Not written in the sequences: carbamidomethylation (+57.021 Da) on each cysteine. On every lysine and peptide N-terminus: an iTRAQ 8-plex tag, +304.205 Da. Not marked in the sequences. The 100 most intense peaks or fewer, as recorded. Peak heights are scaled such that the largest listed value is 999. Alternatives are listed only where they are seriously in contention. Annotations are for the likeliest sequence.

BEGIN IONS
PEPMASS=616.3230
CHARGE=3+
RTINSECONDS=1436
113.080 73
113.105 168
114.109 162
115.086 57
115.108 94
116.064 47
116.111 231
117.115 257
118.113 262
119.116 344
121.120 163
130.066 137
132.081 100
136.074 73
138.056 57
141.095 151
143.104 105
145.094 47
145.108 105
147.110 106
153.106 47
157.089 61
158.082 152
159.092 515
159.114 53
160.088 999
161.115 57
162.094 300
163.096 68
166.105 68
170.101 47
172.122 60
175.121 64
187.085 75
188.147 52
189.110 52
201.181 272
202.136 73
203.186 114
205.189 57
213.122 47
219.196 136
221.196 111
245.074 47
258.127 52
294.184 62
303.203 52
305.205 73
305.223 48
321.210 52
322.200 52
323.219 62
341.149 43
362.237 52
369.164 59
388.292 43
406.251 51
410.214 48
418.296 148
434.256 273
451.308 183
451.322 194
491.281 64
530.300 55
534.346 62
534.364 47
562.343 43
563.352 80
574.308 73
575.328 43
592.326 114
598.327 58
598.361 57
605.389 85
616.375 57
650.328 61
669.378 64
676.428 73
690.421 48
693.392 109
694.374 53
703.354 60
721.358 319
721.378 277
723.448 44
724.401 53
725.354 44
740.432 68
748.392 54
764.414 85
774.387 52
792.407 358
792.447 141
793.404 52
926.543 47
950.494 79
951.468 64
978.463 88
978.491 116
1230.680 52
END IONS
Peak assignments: imm. W at 159.092, b5 at 792.407, tag reporter at 119.116, b4 at 721.358, b1 at 434.256, tag reporter at 118.113, tag reporter at 117.115, tag reporter at 116.111, y1 at 451.322, tag reporter at 113.105, tag reporter at 121.120, tag reporter at 114.109, b6 at 978.491, b3 at 592.326, tag reporter at 115.108, a5 at 764.414, a6 at 950.494, y4-CH4SO at 676.428, b3-H2O at 574.308, y4 at 740.432, b2 at 491.281, b4-H2O at 703.354, y2 at 598.361, b5-H2O at 774.387, b5 iso1 at 793.404
Rank 1: EGTEAWEAAM(+15.99)K (confidence 99%)
Modified residues: oxidation on M10 | Error: +4.3 ppm | Matched intensity: 38% | Backbone bonds with an ion: 9 of 10 | Protein: Cytoplasmic dynein 1 heavy chain 1 (Dync1h1, Q9JHU4) | Location: 539-549 | Protein's organism: Mus musculus | Stretches of unproven order: none

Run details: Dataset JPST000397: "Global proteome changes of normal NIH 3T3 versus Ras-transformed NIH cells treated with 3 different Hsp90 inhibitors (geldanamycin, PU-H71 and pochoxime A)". Sampled organism(s): Mus musculus. Experimental condition: material: cultured fibroblast cells; time: 24 h treatment; medium: DMEM with 10% fetal bovine serum; mixed in run: normal NIH-3T3 and Ras-transformed NIH-3T3 cells treated with vehicle (DMSO), geldanamycin, PU-H71 or pochoxime A. The sample was digested using trypsin. For these measurements the instrument was TripleTOF 5600.